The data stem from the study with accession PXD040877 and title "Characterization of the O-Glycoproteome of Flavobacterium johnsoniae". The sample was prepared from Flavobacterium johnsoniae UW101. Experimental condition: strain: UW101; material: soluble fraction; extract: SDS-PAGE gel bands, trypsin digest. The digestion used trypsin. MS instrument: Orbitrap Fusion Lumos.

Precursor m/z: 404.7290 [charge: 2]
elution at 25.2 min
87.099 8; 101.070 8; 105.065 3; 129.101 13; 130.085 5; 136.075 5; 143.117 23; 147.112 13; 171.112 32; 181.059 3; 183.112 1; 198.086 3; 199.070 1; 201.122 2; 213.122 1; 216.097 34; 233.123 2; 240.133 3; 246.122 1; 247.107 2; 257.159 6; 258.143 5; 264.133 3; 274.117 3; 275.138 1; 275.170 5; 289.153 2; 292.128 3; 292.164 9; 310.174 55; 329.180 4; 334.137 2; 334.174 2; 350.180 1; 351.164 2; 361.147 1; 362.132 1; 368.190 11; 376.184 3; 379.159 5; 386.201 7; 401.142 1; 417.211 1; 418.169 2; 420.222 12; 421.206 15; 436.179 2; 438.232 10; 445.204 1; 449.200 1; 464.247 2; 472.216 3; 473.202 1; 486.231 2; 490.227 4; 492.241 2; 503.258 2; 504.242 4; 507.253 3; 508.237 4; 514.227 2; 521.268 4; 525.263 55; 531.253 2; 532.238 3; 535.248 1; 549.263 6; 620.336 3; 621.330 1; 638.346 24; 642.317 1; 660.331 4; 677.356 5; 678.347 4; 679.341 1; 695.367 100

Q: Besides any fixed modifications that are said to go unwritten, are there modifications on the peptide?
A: No modification to report.

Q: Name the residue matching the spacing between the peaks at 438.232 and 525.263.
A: It works out to 87.031, which fits serine (S) (residue mass 87.032).

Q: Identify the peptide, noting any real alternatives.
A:
1. LGLSQYK (prob. 99%)

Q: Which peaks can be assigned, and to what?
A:
101.070,immonium Q
129.101,y1-18
130.085,y1-17
136.075,immonium Y
143.117,a2
147.112,y1
171.112,b2
183.112,internal LS-18
198.086,internal SQ-18
201.122,internal LS
216.097,internal SQ
240.133,internal GLS-18
258.143,internal GLS
264.133,internal QY-28
292.128,internal QY
292.164,y2-18
310.174,y2
329.180,internal LSQ
361.147,internal SQY-18
379.159,internal SQY
386.201,internal GLSQ
420.222,y3-18
421.206,y3-17
438.232,y3
492.241,internal LSQY
507.253,y4-18
508.237,y4-17
525.263,y4
620.336,y5-18
638.346,y5
677.356,y6-18
678.347,y6-17
695.367,y6

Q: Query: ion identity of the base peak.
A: The peak at m/z 695.367 is the ion y6, which here means the last 6 residues (GLSQYK), charge 1+.

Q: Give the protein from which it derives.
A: Adenylosuccinate lyase (Fjoh_5015, A5F9V7), residues 107 to 113.